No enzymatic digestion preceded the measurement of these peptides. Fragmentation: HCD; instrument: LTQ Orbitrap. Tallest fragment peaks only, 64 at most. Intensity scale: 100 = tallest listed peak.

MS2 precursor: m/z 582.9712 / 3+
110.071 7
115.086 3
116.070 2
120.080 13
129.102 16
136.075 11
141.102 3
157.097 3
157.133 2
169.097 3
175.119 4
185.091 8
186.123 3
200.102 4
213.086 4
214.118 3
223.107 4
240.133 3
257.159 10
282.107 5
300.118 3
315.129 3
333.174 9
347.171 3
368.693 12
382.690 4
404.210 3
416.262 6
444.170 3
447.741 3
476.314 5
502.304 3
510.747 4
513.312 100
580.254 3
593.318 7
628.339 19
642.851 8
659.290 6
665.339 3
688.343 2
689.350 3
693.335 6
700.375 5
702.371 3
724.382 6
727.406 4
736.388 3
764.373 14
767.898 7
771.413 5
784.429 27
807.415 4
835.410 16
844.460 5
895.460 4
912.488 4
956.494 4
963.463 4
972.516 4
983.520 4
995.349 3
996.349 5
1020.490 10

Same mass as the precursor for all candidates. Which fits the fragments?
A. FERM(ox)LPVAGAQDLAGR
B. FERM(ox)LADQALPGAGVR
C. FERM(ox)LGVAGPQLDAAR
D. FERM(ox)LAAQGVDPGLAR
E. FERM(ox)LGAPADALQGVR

FERM(ox)LAAQGVDPGLAR, listed as D. The b and y ions that match come to 5 for A, 7 for B, 4 for C, 18 for D and 4 for E.

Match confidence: 99%
What each peak is: 513.312 y5, 784.429 y8, 628.339 y6, 129.102 int(GV-CO), 835.410 b7, 764.373 b6, 120.080 imm F, 1020.490 b9, 257.159 y5 2+, 185.091 int(DP-CO), 416.262 y4, 693.335 b5, 771.413 b7-CH4SO, 700.375 b6-CH4SO, 983.520 y10, 895.460 y9-NH3, 912.488 y9, 807.415 a7, 382.690 b6 2+, 963.463 b8, 200.102 int(AQ), 727.406 y7, 956.494 b9-CH4SO, 510.747 b9 2+, 213.086 int(DP), 175.119 y1, 447.741 y9-H2O 2+, 665.339 a5, 580.254 b4, 157.097 int(GV), 347.171 b5 2+